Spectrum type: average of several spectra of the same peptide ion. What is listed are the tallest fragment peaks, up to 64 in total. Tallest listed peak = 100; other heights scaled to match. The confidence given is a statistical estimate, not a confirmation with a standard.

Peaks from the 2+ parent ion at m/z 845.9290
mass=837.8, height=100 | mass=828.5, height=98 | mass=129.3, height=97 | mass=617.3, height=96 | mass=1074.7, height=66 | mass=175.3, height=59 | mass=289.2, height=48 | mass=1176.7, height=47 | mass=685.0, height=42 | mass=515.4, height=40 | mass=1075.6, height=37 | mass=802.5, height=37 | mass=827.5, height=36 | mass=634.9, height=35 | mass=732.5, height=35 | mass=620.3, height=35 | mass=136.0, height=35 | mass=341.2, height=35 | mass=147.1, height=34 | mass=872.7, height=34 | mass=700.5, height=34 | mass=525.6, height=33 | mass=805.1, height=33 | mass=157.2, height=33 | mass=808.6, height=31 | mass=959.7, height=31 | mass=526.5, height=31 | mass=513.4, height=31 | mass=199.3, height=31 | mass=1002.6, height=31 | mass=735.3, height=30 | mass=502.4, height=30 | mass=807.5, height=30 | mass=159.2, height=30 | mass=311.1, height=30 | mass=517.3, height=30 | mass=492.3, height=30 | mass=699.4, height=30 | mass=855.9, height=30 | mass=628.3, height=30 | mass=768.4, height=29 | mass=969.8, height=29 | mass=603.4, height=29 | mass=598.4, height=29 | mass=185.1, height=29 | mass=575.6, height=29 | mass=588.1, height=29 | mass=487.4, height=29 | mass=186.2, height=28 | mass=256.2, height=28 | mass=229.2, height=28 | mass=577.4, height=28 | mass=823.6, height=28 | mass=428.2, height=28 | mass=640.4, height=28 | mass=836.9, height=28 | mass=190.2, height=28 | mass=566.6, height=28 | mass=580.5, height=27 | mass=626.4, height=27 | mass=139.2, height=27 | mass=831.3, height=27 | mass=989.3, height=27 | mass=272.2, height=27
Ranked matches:
* RSALSPFLSDQNAER (good)
Theoretical neutral mass: 1689.8434 Da | Intensity explained: 28% | Cleavages seen: 6 of 14 | Residues whose order the peaks leave open: R1-L4, P6-L8, Q11-E14
Fragment assignments: 175.3 [y1] | 617.3 [y5] | 732.5 [y6] | 1176.7 [y10] | 428.2 [b4] | 515.4 [b5] | 872.7 [b8] | 959.7 [b9] | 1074.7 [b10] | 157.2 [y1-H2O] | 129.3 [a1] | 487.4 [a5] | 836.9 [prec-H2O^2] | 1075.6 [b10 M+1]

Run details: The analysed material came from Zea mays. Fragmentation used: HCD. The fragment scans are low resolution (about ±0.5 m/z).